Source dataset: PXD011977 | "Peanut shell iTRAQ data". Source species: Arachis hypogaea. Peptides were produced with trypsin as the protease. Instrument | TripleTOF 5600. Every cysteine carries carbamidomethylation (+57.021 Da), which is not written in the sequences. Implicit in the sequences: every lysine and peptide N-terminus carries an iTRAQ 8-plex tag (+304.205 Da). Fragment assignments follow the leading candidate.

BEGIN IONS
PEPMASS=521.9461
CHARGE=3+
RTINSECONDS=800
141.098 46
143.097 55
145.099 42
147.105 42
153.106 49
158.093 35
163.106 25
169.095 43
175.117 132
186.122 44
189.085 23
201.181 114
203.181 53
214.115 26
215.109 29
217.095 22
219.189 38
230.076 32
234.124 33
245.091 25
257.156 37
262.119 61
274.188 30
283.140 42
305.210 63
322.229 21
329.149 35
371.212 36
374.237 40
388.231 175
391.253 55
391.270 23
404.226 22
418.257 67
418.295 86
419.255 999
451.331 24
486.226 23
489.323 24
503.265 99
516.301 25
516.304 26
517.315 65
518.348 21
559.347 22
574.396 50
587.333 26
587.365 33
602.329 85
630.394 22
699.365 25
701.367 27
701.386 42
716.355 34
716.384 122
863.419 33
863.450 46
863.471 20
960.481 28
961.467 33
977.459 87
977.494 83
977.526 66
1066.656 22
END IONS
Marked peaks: 175.117 y1; 274.188 y2; 388.231 y3; 503.265 y4; 602.329 y5; 716.355 y6; 863.450 y7; 977.494 y8; 419.255 b1; 516.304 b2; 701.386 b4; 158.093 y1-NH3; 257.156 y2-NH3; 486.226 y4-NH3; 391.253 a1; 559.347 a3; 230.076 int DN; 234.124 int NF-CO; 262.119 int NF; 283.140 int PAN; 329.149 int NVD
Possible peptides: {"NPANFNVDNVR": 0.99}
Modified residues: only the fixed ones | Mass error: +3.6 ppm | Cleavages seen: 10 of 10 | Source protein: CCT-theta (Ahy_A10g046958, A0A445B155) | Position in protein: 197-207 | Protein's organism: Arachis hypogaea | Observed mass: 1562.816 Da